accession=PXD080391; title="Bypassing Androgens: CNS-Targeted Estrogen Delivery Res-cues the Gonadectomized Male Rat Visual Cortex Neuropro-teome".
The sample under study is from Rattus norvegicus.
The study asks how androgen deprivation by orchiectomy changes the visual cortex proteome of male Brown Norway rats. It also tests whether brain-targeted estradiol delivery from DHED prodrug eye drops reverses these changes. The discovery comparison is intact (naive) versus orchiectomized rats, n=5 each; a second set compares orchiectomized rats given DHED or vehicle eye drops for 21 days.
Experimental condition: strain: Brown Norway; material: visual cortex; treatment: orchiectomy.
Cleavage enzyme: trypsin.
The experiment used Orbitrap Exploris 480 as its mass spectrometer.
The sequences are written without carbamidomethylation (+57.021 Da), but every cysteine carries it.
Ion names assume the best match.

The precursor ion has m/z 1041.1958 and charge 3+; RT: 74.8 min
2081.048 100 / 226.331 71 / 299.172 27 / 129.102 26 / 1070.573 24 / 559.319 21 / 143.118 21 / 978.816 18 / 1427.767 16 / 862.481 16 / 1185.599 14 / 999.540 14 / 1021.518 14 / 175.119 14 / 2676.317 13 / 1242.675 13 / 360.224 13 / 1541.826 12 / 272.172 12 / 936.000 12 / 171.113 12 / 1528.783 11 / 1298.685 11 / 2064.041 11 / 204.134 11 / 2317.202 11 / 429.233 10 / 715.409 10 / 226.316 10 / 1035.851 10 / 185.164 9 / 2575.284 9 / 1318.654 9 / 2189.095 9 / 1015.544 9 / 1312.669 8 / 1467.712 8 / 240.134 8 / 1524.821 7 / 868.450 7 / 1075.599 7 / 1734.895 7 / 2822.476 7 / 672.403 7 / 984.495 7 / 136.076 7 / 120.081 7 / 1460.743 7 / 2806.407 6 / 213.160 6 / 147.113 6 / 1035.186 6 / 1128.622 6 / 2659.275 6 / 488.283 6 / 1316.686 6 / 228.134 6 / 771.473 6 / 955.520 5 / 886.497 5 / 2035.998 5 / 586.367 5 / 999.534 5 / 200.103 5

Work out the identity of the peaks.
175.119 is y1 | 586.367 is y5 | 715.409 is y6 | 862.481 is y7 | 999.540 is y8 | 1070.573 is y9 | 1185.599 is y10 | 1298.685 is y11 | 1528.783 is y13 | 1021.518 is y18^2 | 2189.095 is y19 | 2317.202 is y20 | 2575.284 is y22 | 2676.317 is y23 | 171.113 is b2 | 299.172 is b3 | 984.495 is y17-17^2 | 2659.275 is y23-17 | 1467.712 is y25-17^2 | 1318.654 is b12-18 | 143.118 is a2 | 1035.186 is p-18^3 | 120.081 is imm F

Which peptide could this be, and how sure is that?
AVQFTEEKFGQAEKTELDAHFENLLAR (almost certain)
Likely interfering peptide: VISELNGKNIEDVIAQGVGK (2+), giving 147.113 is y1 | 204.134 is y2 | 213.160 is b2 | 360.224 is y4 | 429.233 is b4 | 488.283 is y5 | 559.319 is y6 | 672.403 is y7 | 771.473 is y8 | 886.497 is y9 | 955.520 is b9 | 1015.544 is y10 | 1128.622 is y11 | 1242.675 is y12 | 1312.669 is b12 | 1524.821 is b14 | 1541.826 is y15